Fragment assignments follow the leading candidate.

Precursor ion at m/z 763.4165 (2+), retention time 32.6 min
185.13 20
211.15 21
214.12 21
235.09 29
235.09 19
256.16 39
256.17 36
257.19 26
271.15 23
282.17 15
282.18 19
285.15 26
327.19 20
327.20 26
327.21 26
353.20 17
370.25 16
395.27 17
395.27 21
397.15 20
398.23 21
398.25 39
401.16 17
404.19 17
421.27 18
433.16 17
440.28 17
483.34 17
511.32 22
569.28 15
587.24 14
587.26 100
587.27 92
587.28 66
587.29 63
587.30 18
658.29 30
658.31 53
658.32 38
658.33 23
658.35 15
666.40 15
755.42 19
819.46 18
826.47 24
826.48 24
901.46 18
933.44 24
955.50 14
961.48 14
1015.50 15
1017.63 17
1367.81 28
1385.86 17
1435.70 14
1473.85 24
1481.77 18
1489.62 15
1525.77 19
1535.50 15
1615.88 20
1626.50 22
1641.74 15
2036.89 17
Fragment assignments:
  235.09 y2+
  587.27 y6+
  1015.50 y10+
  214.12 b3+
  327.20 b4+
  398.25 b5+
  511.32 b6+
  826.47 b9+
  370.25 a5+
Top candidate: AAALALTVDLPPASSE [90%]
Monoisotopic mass: 1524.8035 Da | Error: +9.8 ppm | Share of listed intensity explained: 17% | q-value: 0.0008 | Protein match: Tumor necrosis factor ligand superfamily member 9 (TNFSF9, P41273) | Protein's organism: Homo sapiens

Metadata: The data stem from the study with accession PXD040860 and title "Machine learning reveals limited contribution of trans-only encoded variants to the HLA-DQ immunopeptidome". The biological material was derived from Homo sapiens. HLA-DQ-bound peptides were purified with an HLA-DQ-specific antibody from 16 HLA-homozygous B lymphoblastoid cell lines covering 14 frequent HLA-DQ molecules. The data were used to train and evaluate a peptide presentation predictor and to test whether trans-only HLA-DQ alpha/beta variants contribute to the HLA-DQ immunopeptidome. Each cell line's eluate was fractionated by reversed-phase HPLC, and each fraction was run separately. Sample details: run type: fraction series; strain: IHW09060; material: HLA-homozygous B lymphoblastoid cells; medium: RPMI with 15% fetal bovine serum and sodium pyruvate; extract: HLA-DQ-bound peptides (SPVL3 antibody affinity eluate); fraction: RP-HPLC fraction 23. Digestion: none; peptides measured without protease treatment. MS used: TripleTOF 5600.